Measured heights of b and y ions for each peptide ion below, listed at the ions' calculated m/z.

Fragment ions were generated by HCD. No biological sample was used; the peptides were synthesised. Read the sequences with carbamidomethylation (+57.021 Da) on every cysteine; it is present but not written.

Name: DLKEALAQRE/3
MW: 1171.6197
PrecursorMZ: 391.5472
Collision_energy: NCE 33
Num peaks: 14
148.06 30 y1
229.12 30 b2
252.13 20 y4^2
304.16 90 y2
432.22 440 y3
472.76 20 y8^2
486.26 140 b4
503.26 999 y4
529.30 30 y9^2
557.29 310 b5
616.34 60 y5
670.38 40 b6
687.38 40 y6
816.42 30 y7

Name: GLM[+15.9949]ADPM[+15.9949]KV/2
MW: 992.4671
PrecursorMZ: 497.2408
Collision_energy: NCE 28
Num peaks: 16
118.09 60 y1
171.11 320 b2
246.18 160 y2
318.15 250 b3
389.19 120 b4
393.22 40 y3
412.19 490 y7^2
438.70 30 b8^2
468.73 80 y8^2
490.27 999 y4
504.21 110 b5
605.30 230 y5
676.33 579 y6
748.30 60 b7
823.37 509 y7
876.40 40 b8

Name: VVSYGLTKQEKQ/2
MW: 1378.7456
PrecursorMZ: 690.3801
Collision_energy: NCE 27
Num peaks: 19
147.08 238 y1
199.14 380 b2
275.17 143 y2
286.18 190 b3
466.26 48 y8^2
532.27 48 y4
547.80 190 y9^2
591.31 999 y10^2
617.35 143 b11^2
640.85 238 y11^2
660.37 95 y5
761.42 285 y6
874.50 143 y7
931.52 476 y8
976.55 95 b9
1094.58 190 y9
1105.59 238 b10
1181.62 714 y10
1233.68 143 b11

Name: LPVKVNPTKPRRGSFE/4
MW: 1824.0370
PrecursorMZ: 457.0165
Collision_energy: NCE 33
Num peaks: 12
148.06 30 y1
211.14 40 b2
392.22 100 y10^3
488.77 40 y8^2
505.95 380 y13^3
538.97 270 y14^3
571.32 979 y15^3
587.82 430 y10^2
644.84 400 y11^2
694.38 829 y12^2
758.42 999 y13^2
807.96 300 y14^2

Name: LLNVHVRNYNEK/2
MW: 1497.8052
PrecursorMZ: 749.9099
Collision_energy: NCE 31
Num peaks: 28
147.11 200 y1
227.18 370 b2
276.16 160 y2
341.22 769 b3
390.20 210 y3
440.29 120 b4
473.78 40 b8^2
530.27 330 y8^2
553.26 80 y4
555.31 80 b9^2
577.35 240 b5
579.80 270 y9^2
612.34 360 b10^2
636.83 969 y10^2
667.30 100 y5
676.41 180 b6
676.86 689 b11^2
693.37 400 y11^2
823.41 440 y6
832.52 80 b7
922.47 500 y7
946.56 100 b8
1059.53 999 y8
1109.62 120 b9
1158.60 240 y9
1223.66 210 b10
1272.64 410 y10
1352.71 140 b11

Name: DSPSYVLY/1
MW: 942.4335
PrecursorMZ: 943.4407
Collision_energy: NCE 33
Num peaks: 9
182.08 68 y1
203.07 159 b2
295.17 340 y2
300.12 136 b3
387.15 568 b4
550.21 749 b5
649.28 999 b6
741.38 182 y6
762.37 159 b7

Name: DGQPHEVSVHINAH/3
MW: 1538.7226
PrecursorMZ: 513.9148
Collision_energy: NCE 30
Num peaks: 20
156.08 380 y1
173.06 230 b2
227.11 80 y2
296.15 300 y5^2
301.11 210 b3
341.16 110 y3
345.69 60 y6^2
389.20 80 y7^2
438.74 50 y8^2
454.24 270 y4
503.26 150 y9^2
543.75 70 b10^2
571.79 360 y10^2
591.30 210 y5
620.32 999 y11^2
657.32 90 b12^2
777.40 100 y7
876.47 70 y8
949.44 70 b9
1005.51 130 y9

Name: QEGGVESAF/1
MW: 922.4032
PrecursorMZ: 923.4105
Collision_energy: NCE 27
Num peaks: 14
166.09 214 y1
237.12 143 y2
258.11 500 b2
315.13 143 b3
324.16 143 y3
372.15 500 b4
453.20 820 y4
471.22 999 b5
552.27 71 y5
600.26 749 b6
666.31 250 y7
687.29 357 b7
758.33 571 b8
795.35 71 y8

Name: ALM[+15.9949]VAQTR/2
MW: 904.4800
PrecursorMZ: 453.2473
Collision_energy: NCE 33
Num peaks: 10
175.12 90 y1
185.13 250 b2
276.17 70 y2
332.16 150 b3
404.23 160 y3
417.73 30 y7^2
431.23 10 b4
475.26 739 y4
574.33 999 y5
721.37 420 y6